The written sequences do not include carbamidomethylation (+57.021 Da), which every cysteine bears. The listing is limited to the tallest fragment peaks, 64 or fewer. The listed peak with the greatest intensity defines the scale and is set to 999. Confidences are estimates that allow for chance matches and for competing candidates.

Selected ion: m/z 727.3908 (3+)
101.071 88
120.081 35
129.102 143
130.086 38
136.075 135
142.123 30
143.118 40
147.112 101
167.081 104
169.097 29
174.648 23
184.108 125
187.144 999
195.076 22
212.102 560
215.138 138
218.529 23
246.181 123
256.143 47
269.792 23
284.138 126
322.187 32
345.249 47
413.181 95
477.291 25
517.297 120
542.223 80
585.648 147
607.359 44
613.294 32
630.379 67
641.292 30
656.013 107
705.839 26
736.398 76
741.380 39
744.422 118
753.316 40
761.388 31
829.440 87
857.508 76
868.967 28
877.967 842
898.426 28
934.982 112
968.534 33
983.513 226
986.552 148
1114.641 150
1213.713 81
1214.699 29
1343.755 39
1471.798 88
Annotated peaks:
129.102	y1-H2O
130.086	y1-NH3
147.112	y1
184.108	int. PN-CO
187.144	a2
212.102	int. PN
215.138	b2
246.181	y2
256.143	int. PW-CO
284.138	int. PW
345.249	y3
413.181	int. PWE
517.297	y5
542.223	int. PWEE
607.359	y11²⁺
630.379	y6
641.292	int. PWEEV
656.013	y17³⁺
736.398	y13²⁺
744.422	y7
753.316	int. PNPWEE
829.440	y14²⁺
857.508	y8
868.967	y15-H2O²⁺
877.967	y15²⁺
934.982	y16²⁺
968.534	y9-H2O
983.513	y17²⁺
986.552	y9
1114.641	y10
1213.713	y11
1471.798	y13
Best hit: TLPNPWEEVKELNIGDVVK - 0.99
Modifications: none
Elemental formula: C99H158N24O31
Protein match: 30S ribosomal protein S1 (NAMH_0911, B9L9K6)
Protein positions: 148-166
Measured neutral mass: 2179.151 Da
Residues whose order the peaks leave open: T1-L2, G15-D16

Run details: This sample is of Nautilia sp. PV-1 origin. Recorded for this sample: strain: PV-1; material: cells; genome: NZ_CP026530. Digestion of the proteins employed trypsin. Instrument = Q Exactive HF.